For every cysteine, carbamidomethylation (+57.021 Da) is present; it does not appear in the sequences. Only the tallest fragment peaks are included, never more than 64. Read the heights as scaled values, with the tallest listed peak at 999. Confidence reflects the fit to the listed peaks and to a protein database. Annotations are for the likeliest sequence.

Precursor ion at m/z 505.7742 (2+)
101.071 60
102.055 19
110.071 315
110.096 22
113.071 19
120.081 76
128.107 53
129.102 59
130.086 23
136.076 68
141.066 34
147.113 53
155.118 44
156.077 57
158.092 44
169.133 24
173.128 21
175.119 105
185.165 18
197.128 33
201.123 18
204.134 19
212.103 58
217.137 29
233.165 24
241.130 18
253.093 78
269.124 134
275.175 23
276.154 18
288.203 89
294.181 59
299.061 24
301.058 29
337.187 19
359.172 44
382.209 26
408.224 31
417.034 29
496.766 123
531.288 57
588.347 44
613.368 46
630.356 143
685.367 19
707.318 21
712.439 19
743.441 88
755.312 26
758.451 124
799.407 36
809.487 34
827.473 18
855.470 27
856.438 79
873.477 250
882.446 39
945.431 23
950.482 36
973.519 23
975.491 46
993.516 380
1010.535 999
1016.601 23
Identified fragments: 110.071: Imm-H, 158.092: y_1-17, 175.119: y_1, 253.093: b_2, 288.203: y_2, 496.766: p-18^2+, 630.356: y_5, 758.451: y_6, 855.470: y_7-18, 873.477: y_7, 1010.535: p
Likeliest peptide: HDKNIDIR
Assignment confidence: 98%
Other candidates: none close
Molecular formula: C42H71N15O14
Theoretical neutral mass: 1009.5305 Da
Mass error: +3.3 ppm
Bonds covered: 5 of 7
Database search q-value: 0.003

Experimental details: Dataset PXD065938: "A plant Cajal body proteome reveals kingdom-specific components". The analysed material came from Nicotiana benthamiana. The sample: material: leaf nuclear fractions and isolated Cajal bodies; extract: fluorescence-activated sorted nuclei and particles, crosslink reversed; method: label-free, Orbitrap Exploris 480, top20 HCD; pooled peak list. Protease: trypsin. The peak lists were processed by MaxQuant, which moves fragments of known charge to their 1+ m/z.